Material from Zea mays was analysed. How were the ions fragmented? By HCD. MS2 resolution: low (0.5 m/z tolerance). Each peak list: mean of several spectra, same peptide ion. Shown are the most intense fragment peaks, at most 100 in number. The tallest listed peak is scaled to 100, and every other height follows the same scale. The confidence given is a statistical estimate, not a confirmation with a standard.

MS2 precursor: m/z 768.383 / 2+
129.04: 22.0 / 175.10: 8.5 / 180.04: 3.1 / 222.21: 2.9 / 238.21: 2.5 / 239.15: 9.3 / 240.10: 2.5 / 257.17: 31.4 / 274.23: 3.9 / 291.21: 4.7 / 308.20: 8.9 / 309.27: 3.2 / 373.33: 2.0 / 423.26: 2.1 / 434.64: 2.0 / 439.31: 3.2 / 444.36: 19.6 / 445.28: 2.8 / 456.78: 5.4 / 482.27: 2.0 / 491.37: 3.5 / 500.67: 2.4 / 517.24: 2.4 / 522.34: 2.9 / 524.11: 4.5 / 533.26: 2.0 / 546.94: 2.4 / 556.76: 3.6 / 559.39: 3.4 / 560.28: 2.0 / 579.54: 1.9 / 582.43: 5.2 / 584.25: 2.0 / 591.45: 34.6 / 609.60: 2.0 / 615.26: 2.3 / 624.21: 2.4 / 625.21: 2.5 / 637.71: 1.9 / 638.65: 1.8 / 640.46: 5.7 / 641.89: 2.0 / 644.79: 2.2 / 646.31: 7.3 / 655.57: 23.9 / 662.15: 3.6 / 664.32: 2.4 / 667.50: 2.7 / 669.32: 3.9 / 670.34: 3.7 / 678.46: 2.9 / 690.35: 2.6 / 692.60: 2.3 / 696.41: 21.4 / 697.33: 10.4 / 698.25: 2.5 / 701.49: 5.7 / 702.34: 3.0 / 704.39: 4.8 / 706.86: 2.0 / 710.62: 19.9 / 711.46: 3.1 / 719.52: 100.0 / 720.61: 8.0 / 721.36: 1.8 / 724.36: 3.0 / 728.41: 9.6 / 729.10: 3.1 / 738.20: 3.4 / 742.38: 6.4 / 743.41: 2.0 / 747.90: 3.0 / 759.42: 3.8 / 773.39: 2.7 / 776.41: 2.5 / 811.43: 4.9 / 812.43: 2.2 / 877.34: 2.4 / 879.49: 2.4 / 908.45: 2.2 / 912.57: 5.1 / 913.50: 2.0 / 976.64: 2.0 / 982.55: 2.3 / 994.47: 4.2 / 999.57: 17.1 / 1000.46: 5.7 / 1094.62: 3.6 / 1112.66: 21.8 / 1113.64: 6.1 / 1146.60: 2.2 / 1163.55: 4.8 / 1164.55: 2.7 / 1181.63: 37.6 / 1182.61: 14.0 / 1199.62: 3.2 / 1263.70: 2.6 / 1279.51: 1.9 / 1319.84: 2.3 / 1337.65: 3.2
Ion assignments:
  175.10 y1
  274.23 y2
  373.33 y3
  444.36 y4
  559.39 y5
  696.41 y6
  811.43 y7
  912.57 y8
  456.78 y8 2+
  999.57 y9
  1112.66 y10
  704.39 y12 2+
  257.17 b2
  1163.55 b10
  678.46 y6-H2O
  982.55 y9-NH3
  1094.62 y10-H2O
  1181.63 y11-H3PO4
  591.45 y11-H3PO4 2+
  655.57 y12-H3PO4 2+
  239.15 b2-H2O
  439.31 b4-H3PO4
  742.38 b7-H3PO4
  879.49 b8-H3PO4
  994.47 b9-H3PO4
  1146.60 b10-NH3
  1263.70 b12-H3PO4
  719.52 parent-H3PO4 2+
  445.28 y4 isotope
  697.33 y6 isotope
  743.41 b7-H3PO4 isotope
  913.50 y8 isotope
  1000.46 y9 isotope
  1113.64 y10 isotope
  1182.61 y11-H3PO4 isotope
Call: KKS[+79.9663]LSTDHDAVVR
How sure: very strong
Share of listed intensity explained: 64%; Order taken from the database: none